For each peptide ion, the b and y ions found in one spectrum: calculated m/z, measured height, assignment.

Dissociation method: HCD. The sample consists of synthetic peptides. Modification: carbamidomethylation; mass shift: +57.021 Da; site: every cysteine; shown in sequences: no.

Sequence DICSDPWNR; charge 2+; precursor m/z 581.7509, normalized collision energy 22
175.119  30 (y1)
229.118  230 (b2)
289.162  40 (y2)
389.149  220 (b3)
467.695  1000 (y7 2+)
475.241  20 (y3)
476.181  20 (b4)
524.237  30 (y8 2+)
572.294  580 (y4)
591.208  90 (b5)
687.321  150 (y5)
774.353  460 (y6)
934.384  560 (y7)

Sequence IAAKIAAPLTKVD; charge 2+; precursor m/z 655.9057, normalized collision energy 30
185.128  500 (b2)
361.208  500 (y3)
384.261  500 (b4)
497.345  500 (b5)
563.845  250 (y11 2+)
568.382  250 (b6)
589.387  1000 (b12 2+)
672.393  750 (y6)
743.430  500 (y7)
814.467  750 (y8)
849.556  500 (b9)
927.551  500 (y9)
950.603  750 (b10)

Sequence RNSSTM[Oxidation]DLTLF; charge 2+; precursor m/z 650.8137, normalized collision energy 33
166.086  320 (y1)
271.151  30 (b2)
279.170  370 (y2)
347.153  30 (b6 2+)
358.183  30 (b3)
404.666  220 (b7 2+)
445.215  40 (b4)
461.208  40 (b8 2+)
511.732  400 (b9 2+)
546.263  120 (b5)
568.274  20 (b10 2+)
693.298  240 (b6)
808.325  1000 (b7)
921.409  280 (b8)
1022.457  640 (b9)
1135.541  90 (b10)

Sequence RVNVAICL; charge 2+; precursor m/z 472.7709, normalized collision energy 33
132.102  200 (y1)
270.666  60 (b5 2+)
292.133  560 (y2)
370.220  60 (b3)
405.217  10 (y3)
469.288  280 (b4)
540.325  990 (b5)
653.409  1000 (b6)
813.440  160 (b7)

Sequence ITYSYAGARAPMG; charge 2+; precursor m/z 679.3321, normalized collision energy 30
215.139  340 (b2)
304.133  190 (y3)
375.170  50 (y4)
378.202  30 (b3)
447.219  200 (y9 2+)
465.234  80 (b4)
527.769  30 (b10 2+)
531.271  120 (y5)
572.266  30 (y11 2+)
602.308  120 (y6)
659.329  820 (y7)
730.366  1000 (y8)
893.430  540 (y9)
980.462  620 (y10)
983.495  60 (b9)
1054.532  80 (b10)
1143.525  470 (y11)
1244.573  100 (y12)

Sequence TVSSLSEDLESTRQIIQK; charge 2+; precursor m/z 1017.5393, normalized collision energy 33
147.113  220 (y1)
201.123  1000 (b2)
275.171  580 (y2)
288.155  340 (b3)
375.187  300 (b4)
388.255  510 (y3)
488.271  60 (b5)
501.340  40 (y4)
608.356  50 (y10 2+)
704.346  40 (b7)
767.373  230 (b14 2+)
773.907  280 (y13 2+)
785.499  180 (y6)
819.373  70 (b8)
830.449  180 (y14 2+)
873.965  300 (y15 2+)
886.547  290 (y7)
917.481  850 (y16 2+)
973.579  730 (y8)
1102.621  590 (y9)
1215.706  570 (y10)
1330.733  570 (y11)
1405.681  70 (b13)
1459.775  300 (y12)
1546.807  760 (y13)
1646.823  160 (b15)
1659.891  80 (y14)
1759.907  80 (b16)

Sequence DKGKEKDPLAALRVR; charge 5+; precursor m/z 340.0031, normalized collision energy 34
175.119  180 (y1)
244.129  30 (b2)
267.808  50 (b7 3+)
272.190  40 (y4 2+)
274.187  50 (y2)
279.648  10 (b5 2+)
299.199  30 (y8 3+)
301.151  10 (b3)
307.708  210 (y5 2+)
343.227  1000 (y6 2+)
399.769  100 (y7 2+)
401.209  70 (b7 2+)
429.246  10 (b4)
430.288  10 (y3)
448.295  90 (y8 2+)
449.735  40 (b8 2+)
543.373  10 (y4)
558.288  40 (b5)
686.383  20 (b6)
801.410  10 (b7)

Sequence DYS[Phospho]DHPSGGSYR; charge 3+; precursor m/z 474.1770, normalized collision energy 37
175.119  200 (y1)
213.111  10 (y3 2+)
338.182  40 (y2)
362.175  130 (y7 2+)
425.214  30 (y3)
430.704  40 (y8 2+)
482.236  50 (y4)
488.218  10 (y9 2+)
539.257  240 (y5)
626.289  420 (y6)
723.342  1000 (y7)
860.401  20 (y8)